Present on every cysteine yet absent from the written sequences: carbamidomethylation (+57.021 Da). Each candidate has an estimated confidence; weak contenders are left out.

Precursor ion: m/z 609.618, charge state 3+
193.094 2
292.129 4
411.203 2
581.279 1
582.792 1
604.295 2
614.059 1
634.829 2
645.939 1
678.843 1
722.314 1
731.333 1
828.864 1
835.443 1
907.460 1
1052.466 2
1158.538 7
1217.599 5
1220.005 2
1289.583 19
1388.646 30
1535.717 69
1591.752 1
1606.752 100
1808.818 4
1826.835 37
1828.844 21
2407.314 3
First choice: GYAFVMYCHK(hib)HEAK [35%]
Neutral mass: 1825.832 Da
Explained peaks: y6 (835.44); y8 (1158.54); y9 (1289.58); y10 (1388.65); y11 (1535.72); y12 (1606.75); b3 (292.13); p (1826.84)

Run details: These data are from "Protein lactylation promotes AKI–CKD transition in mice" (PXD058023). The biological material was derived from Mus musculus. Sample details: material: kidney. The digesting enzyme was trypsin. Which instrument? timsTOF Pro. The software merged each recognised isotope cluster into one peak at charge 1.